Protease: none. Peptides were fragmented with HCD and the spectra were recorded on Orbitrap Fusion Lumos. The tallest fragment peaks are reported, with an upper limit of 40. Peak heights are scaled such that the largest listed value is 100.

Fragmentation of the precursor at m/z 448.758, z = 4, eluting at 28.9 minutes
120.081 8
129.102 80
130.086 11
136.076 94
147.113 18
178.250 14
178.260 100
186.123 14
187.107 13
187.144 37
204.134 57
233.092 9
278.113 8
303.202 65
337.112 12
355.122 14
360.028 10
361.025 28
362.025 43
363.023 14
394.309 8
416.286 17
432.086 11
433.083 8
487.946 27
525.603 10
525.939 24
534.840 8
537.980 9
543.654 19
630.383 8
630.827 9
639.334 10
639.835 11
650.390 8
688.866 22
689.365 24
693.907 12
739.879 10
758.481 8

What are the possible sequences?
* YNKSKYHLKDVIVGK [very strong, 99%]

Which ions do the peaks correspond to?
- y1, 147.113
- y2, 204.134
- y3, 303.202
- y4, 416.286
- y6, 630.383
- y7, 758.481
- y11 2+, 650.390
- y12 2+, 693.907
- y14 3+, 543.654
- b2, 278.113
- b10 2+, 639.334
- b11 2+, 688.866
- y1-H2O, 129.102
- y1-NH3, 130.086
- y2-H2O, 186.123
- y2-NH3, 187.107
- b10-NH3 2+, 630.827
- imm Y, 136.076
- b10 2+ 13C, 639.835
- b11 2+ 13C, 689.365

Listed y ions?
y1, y2, y3, y4, y6, y7, y11, y12 and y14.

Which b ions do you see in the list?
b2, b10 and b11.